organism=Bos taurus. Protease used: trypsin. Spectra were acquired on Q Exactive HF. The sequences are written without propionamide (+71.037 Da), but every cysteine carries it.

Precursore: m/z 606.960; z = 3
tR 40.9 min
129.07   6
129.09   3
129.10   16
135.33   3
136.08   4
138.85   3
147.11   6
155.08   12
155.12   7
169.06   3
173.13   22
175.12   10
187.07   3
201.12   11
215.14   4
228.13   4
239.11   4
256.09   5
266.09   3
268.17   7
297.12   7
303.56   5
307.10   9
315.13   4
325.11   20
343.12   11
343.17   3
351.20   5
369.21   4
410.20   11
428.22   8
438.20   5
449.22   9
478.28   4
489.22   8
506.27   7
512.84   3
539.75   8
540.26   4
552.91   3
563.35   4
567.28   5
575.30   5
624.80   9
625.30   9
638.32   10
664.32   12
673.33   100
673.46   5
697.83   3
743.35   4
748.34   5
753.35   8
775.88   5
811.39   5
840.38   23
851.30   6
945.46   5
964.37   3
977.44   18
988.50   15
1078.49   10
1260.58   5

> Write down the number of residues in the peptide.
A total of 17 residues.

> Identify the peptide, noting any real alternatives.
{"EGSSIPGLTHSDAYQTR": "99%"}

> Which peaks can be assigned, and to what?
136.08	Y immonium
155.08	int(PG)
169.06	b2-H2O
173.13	int(SI-CO)
175.12	y1
187.07	b2
201.12	int(SI)
239.11	int(TH)
256.09	b3-H2O
268.17	int(IPG)
343.12	b4-H2O
369.21	int(PGLT)
489.22	y8 2+
506.27	int(PGLTH)
539.75	y9 2+
567.28	y4
624.80	y11 2+
625.30	y11 2+ iso1
638.32	y5
664.32	y12-H2O 2+
673.33	y12 2+
753.35	y6
840.38	y7
977.44	y8
1078.49	y9

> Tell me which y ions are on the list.
y1, y4, y5, y6, y7, y8, y9, y11 and y12.